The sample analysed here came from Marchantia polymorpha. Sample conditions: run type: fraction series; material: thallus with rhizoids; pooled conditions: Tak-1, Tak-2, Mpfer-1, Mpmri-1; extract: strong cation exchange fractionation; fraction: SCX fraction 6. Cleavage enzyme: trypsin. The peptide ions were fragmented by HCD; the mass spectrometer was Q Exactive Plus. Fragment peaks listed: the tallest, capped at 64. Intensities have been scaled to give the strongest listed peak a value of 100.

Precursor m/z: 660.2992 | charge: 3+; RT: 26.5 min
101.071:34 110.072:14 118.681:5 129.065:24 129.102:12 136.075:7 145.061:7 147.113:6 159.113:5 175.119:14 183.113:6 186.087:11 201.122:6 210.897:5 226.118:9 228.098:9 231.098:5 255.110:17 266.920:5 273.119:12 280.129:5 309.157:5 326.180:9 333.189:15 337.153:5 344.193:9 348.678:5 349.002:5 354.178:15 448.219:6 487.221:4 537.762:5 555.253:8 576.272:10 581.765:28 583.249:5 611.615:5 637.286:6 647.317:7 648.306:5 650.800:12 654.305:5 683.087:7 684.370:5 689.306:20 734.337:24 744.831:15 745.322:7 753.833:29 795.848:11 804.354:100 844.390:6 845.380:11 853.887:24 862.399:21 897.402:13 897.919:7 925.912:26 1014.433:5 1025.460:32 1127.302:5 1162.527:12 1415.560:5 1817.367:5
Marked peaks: y1 +R 175.119 | y3 +SA 333.189 | y4 +D 448.219 | y5 +Q 576.272 | y6 +A 647.317 | y7 +S 734.337 | y8 +Q 862.399 | y9 +Y 1025.460 | y10 +H 1162.527 | y10 2+ 581.765 | y13 2+ +ESQ 753.833 | y14 2+ +T 804.354 | y15 2+ +V 853.887 | y16 2+ +S 897.402 | y17 2+ +G 925.912 | b2 +GA 129.065 | b3 +G 186.087 | b4 +S 273.119 | b8 689.306 | y5-NH3 2+ 280.129 | y8-H2O 844.390 | y8-NH3 845.380 | y11-NH3 2+ 637.286 | y13-H2O 2+ 744.831 | y13-NH3 2+ 745.322 | y14-NH3 2+ 795.848 | b4-H2O 255.110 | b5-H2O 354.178 | a2 101.071 | prec-H2O 3+ 654.305 | int(GS) 145.061 | int(VT-H2O) 183.113 | int(VT) 201.122 | int(TE) 231.098 | immonium H 110.072 | immonium Y 136.075
Putative peptide: GAGSVTESQHYQSAQDSAR (confidence 0.99)
Mods: none
Molecular formula: C79H123N27O33
Error: -1.0 ppm
From protein: Auxin-responsive protein (AXG93_3340s1110, A0A176VSG9)
Location: 229-247
Precursor neutral mass: 1977.876 Da
Residues whose order the peaks leave open: G1-A2, E7-S8, S17-A18